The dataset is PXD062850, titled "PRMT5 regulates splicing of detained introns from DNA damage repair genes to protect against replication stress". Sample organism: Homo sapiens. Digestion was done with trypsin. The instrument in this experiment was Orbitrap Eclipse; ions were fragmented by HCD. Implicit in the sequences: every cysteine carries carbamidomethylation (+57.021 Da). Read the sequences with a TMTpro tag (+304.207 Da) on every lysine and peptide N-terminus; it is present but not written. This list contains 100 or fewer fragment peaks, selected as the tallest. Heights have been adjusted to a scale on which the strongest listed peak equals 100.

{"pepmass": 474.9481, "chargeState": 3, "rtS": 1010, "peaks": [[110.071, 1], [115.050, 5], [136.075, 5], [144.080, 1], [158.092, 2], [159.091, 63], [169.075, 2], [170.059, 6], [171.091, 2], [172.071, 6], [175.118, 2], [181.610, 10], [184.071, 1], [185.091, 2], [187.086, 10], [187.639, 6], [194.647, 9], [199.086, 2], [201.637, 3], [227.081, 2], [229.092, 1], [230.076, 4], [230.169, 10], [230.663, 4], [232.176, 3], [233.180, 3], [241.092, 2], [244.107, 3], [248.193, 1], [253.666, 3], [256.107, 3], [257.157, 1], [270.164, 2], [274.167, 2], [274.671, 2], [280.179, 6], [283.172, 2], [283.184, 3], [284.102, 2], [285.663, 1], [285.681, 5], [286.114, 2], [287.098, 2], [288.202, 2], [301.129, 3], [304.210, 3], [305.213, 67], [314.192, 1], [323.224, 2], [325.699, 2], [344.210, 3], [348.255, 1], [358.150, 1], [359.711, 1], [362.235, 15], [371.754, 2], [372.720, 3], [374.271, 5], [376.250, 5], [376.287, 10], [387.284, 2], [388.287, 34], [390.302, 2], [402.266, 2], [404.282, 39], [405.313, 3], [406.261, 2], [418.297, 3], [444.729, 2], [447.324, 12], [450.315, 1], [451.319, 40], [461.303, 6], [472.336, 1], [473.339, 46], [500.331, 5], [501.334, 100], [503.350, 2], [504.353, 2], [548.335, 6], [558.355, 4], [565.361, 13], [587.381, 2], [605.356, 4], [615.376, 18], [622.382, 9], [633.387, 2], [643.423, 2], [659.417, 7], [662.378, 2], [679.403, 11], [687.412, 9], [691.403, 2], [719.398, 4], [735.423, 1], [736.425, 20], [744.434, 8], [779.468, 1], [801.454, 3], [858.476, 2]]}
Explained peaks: 451.319 is y1; 565.361 is y2; 283.184 is y2²⁺; 622.382 is y3; 679.403 is y4; 736.425 is y5; 402.266 is b1; 501.334 is b2; 687.412 is b3; 744.434 is b4; 801.454 is b5; 858.476 is b6; 548.335 is y2-NH3; 274.671 is y2-NH3²⁺; 605.356 is y3-NH3; 662.378 is y4-NH3; 719.398 is y5-NH3; 374.271 is a1; 473.339 is a2; 659.417 is a3; 115.050 is internal GG; 172.071 is internal GN; 229.092 is internal GGN; 244.107 is internal WG; 286.114 is internal GGGN; 301.129 is internal WGG; 358.150 is internal WGGG; 159.091 is imm(W); 305.213 is cleaved tag
Leading candidate: PVWGGGNK (secure, 99%)
PTMs: only the fixed ones; Mass error: -3.6 ppm; Species: Homo sapiens; Measured neutral mass: 1421.822 Da; Residues whose order the peaks leave open: none